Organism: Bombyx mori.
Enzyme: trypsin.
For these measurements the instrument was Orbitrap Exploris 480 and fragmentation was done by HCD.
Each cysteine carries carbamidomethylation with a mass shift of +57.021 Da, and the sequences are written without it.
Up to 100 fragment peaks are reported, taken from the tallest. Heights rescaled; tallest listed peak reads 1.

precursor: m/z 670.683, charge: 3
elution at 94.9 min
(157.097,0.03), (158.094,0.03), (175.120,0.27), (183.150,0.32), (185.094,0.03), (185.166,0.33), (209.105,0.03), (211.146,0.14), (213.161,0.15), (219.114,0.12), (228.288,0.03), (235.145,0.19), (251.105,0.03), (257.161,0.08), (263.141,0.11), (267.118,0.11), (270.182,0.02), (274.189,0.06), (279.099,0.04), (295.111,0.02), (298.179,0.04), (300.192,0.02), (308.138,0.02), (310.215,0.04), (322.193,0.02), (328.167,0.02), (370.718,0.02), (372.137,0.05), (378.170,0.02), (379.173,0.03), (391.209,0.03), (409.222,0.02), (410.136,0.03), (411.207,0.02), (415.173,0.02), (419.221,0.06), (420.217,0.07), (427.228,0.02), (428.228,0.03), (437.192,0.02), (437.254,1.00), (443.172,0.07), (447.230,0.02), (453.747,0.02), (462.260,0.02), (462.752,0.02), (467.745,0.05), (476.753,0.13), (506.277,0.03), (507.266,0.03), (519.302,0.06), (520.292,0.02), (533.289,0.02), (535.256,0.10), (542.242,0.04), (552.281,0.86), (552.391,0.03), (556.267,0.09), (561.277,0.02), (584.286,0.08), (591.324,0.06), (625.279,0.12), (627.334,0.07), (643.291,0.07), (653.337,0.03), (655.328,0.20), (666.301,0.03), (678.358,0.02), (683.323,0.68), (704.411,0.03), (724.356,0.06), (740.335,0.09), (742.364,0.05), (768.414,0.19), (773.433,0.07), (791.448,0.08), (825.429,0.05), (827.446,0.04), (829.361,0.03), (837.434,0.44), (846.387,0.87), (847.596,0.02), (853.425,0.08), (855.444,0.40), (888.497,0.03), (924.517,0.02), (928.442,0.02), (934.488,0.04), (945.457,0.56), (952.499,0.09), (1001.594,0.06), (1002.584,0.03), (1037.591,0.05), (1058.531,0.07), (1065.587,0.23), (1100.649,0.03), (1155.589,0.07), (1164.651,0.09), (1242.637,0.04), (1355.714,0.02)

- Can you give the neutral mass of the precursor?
  With 1.00728 as the proton mass, (m/z − 1.00728) × 3 = 2009.027 Da.

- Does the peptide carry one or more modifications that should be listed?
  Yes, oxidation on M4 and deamidation on N14.

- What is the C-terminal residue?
  The residue is arginine (R).

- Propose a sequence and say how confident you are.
  IVSM[Oxidation]HALSPIVYMN[Deamidated]YVR
Match probability: 95%

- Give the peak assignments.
  internal SP-CO (157.097) | y1-NH3 (158.094) | y1 (175.120) | internal PI-CO (183.150) | internal SP (185.094) | a2 (185.166) | internal HA (209.105) | internal PI (211.146) | b2 (213.161) | internal VY-CO (235.145) | internal N[Deamidated]Y-CO (251.105) | y2-NH3 (257.161) | internal VY (263.141) | internal YM-CO (267.118) | y2 (274.189) | internal N[Deamidated]Y (279.099) | internal YM (295.111) | internal LSP (298.179) | b3 (300.192) | internal PIV (310.215) | b6^2 (328.167) | internal SM[Oxidation]H (372.137) | internal N[Deamidated]YV (378.170) | internal HALS (409.222) | b8-H2O^2 (419.221) | b8^2 (428.228) | y3 (437.254) | internal SM[Oxidation]HA (443.172) | b4 (447.230) | b9-H2O^2 (467.745) | b9^2 (476.753) | internal IVYM (507.266) | b5-CH4SO (520.292) | b10^2 (533.289) | y4-NH3 (535.256) | y4 (552.281) | b5 (584.286) | a6 (627.334) | b6 (655.328) | y5-NH3 (666.301) | y11^2 (678.358) | y5 (683.323) | b7-CH4SO (704.411) | b7 (768.414) | b8-CH4SO (791.448) | a8 (827.446) | y6-NH3 (829.361) | b8-H2O (837.434) | y6 (846.387) | b8 (855.444) | b9-CH4SO (888.497) | b9-H2O (934.488) | y7 (945.457) | b9 (952.499) | a10 (1037.591) | y8 (1058.531) | b10 (1065.587) | b11-CH4SO (1100.649) | y9 (1155.589) | b11 (1164.651) | y10 (1242.637) | y11 (1355.714)

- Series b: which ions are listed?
  b2, b3, b4, b5, b6, b7, b8, b9, b10 and b11.